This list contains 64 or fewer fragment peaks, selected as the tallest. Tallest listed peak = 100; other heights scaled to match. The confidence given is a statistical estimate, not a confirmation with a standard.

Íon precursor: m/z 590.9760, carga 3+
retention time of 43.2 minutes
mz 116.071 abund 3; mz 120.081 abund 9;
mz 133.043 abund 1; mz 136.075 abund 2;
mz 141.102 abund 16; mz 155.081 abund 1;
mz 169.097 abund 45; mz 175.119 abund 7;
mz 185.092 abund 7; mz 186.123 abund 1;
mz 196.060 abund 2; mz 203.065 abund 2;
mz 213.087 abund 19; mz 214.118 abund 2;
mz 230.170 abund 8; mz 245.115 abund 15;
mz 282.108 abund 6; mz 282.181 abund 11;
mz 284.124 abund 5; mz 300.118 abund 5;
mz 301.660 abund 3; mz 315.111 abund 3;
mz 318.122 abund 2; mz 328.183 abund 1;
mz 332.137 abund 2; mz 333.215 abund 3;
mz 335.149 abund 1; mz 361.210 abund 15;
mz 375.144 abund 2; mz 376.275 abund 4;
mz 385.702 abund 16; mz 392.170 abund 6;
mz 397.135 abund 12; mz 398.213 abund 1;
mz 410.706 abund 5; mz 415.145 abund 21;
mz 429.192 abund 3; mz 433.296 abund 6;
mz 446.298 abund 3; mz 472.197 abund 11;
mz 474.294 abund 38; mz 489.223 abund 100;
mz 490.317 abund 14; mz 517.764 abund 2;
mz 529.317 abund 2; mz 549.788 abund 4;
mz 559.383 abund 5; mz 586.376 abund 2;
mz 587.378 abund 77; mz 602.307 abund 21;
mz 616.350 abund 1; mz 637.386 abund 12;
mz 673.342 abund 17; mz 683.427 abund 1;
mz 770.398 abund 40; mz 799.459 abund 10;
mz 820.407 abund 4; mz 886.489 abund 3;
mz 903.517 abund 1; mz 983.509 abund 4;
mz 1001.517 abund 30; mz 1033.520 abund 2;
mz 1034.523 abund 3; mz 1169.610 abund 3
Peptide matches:
* (+229.16)-MLLPDSDPALPGC(+57.02)R	firm, 99%
Modified residues: a TMT 6/10/11-plex tag on the N-terminus and carbamidomethylation on C13; Elemental formula: C73[13C]4H128N19[15N]O23S2; Monoisotopic mass: 1769.9007 Da; Error: +3.1 ppm; Bonds covered: 12 of 13; Observed mass: 1769.906 Da
Marked peaks: y4 489.223; b3 587.378; internal PA 169.097; y7 770.398; b2 474.294; b7 1001.517; internal PDSD 415.145; y5 602.307; internal PD 213.087; y6 673.342; y7 2+ 385.702; internal PA-CO 141.102; y4 2+ 245.115; b1 361.210; internal PAL 282.181; y4-NH3 472.197; b5 799.459; tag ion 230.170; y1 175.119; internal PD-CO 185.092; y3 392.170; internal PDS-H2O 282.108; a3 559.383; internal PDS 300.118; internal DPA 284.124; b7-H2O 983.509; b9 1169.610; y5 2+ 301.660; a2 446.298; b6 886.489; internal PGC(+57.02) 315.111; a1 333.215; internal DS 203.065; y2-NH3 318.122; y3-NH3 375.144; y2 335.149; internal PG 155.081; C(cam) immonium 133.043
Likely interfering peptide: (+229.16)-DAISGM(+15.99)VGGVFGGK(+229.16) [z=3] - y1 376.275; y2 433.296; y3 490.317; b3 529.317; b4 616.350; y4 637.386; b6 820.407; b9 1033.520

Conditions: The sample analysed here came from Oceanidesulfovibrio marinus. Sample details: run type: fraction series; strain: CS1; material: cells. The enzyme used for digestion was trypsin. Recorded with HCD fragmentation (instrument: Q Exactive Plus).